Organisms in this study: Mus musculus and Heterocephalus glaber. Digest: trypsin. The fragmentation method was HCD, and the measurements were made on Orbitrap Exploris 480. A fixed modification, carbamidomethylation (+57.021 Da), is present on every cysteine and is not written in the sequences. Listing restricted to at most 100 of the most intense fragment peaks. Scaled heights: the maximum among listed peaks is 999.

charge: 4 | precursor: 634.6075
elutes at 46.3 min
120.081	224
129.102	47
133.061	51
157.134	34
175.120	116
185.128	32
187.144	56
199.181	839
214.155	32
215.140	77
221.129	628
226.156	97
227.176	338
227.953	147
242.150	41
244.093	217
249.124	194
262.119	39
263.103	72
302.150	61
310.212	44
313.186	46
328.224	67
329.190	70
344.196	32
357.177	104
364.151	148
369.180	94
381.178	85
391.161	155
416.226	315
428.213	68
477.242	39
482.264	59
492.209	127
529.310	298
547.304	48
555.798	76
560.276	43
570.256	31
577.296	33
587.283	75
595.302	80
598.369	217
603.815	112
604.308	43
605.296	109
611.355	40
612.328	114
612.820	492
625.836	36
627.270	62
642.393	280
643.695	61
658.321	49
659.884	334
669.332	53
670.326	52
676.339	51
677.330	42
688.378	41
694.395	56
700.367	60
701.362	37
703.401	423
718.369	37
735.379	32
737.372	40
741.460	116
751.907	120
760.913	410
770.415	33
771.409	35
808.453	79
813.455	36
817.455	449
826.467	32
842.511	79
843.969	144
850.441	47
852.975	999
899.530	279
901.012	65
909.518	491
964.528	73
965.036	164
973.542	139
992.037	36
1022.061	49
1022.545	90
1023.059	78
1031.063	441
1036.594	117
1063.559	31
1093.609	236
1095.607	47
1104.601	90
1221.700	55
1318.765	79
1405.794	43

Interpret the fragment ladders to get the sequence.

The neutral mass calculated from the precursor m/z 634.6075 and charge 4+ is 2534.401 Da.

y series (read from the C-terminus; start 19.018, water plus a proton):
y1 175.120: +156.102 = R
y3 329.190: +154.070 = a gap that may be G + P (this step gives no order)
y4 416.226: +87.036 = S
y5 529.310: +113.084 = L/I
y6 642.393: +113.083 = L/I
y7 741.460: +99.067 = V
y8 842.511: +101.051 = T
y9 899.530: +57.019 = G
y10 1036.594: +137.064 = H
y11 1093.609: +57.015 = G
y12 1221.700: +128.091 = K
y13 1318.765: +97.065 = P
y14 1405.794: +87.029 = S
Beyond the last y ion, up to the whole peptide (MH+): 1129.61 = a gap, not read here

Here is the b series, read from the N-terminus and starting from a proton (1.007):
b2 227.176: +226.169 = a mass that would fit L/I + L/I
b3 328.224: +101.048 = T
b? 718.369: +390.145 = a gap, not read here

Given the precursor mass, the b ion at 718.369 and the y ion at 1405.794 break bonds that are 412.25 apart: a gap, not read here

Partial sequence: <gap 226.169>T<gap 390.145><gap 412.25>SPKGHGTVLLS<gap 154.070>R. Leu and Ile weigh the same, so both are written L.

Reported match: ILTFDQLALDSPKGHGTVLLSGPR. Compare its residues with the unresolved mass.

Gap 226.169 -> IL (226.168)
Gap 390.145 -> FDQ (390.154)
Gap 412.25 -> LALD (412.232)
Gap 154.070 -> GP (154.074)
Total: 2534.386 Da calculated, 2534.401 Da from the precursor.

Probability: 99%
Marked peaks: 852.975 [y17 2+], 199.181 [a2], 221.129 [TF-CO internal], 909.518 [y18 2+], 817.455 [y16 2+], 1031.063 [y20 2+], 703.401 [y14 2+], 760.913 [y15 2+], 227.176 [b2], 659.884 [y13 2+], 416.226 [y4], 529.310 [y5], 642.393 [y6], 899.530 [y9], 1093.609 [y11], 120.081 [imm F], 244.093 [DQ internal], 249.124 [TF internal], 965.036 [y19-NH3 2+], 391.161 [FDQ internal], 364.151 [TFD internal], 843.969 [y17-H2O 2+], 973.542 [y19 2+], 492.209 [TFDQ internal], 751.907 [y15-H2O 2+], 1036.594 [y10], 175.120 [y1], 741.460 [y7], 357.177 [DQL internal], 226.156 [PK internal], 1022.545 [y20-NH3 2+], 1104.601 [y21 2+], 808.453 [y16-H2O 2+], 842.511 [y8], 1318.765 [y13], 215.140 [LT internal], 964.528 [y19-H2O 2+], 263.103 [FD internal], 329.190 [y3], 428.213 [DQLA internal], 328.224 [b3], 901.012 [y18-NH3 2+], 700.367 [b6-H2O], 187.144 [LT-CO internal], 694.395 [y14-H2O 2+], 1221.700 [y12], 1022.061 [y20-H2O 2+], 547.304 [y11 2+], 1095.607 [b21-NH3 2+], 313.186 [y6-NH3 2+], 310.212 [b3-H2O], 1405.794 [y14], 242.150 [QL internal], 611.355 [y12 2+], 701.362 [b6-NH3], 718.369 [b6], 813.455 [b7-H2O], 157.134 [LA-CO internal], 770.415 [y22 3+], 214.155 [QL-CO internal], 185.128 [LA internal]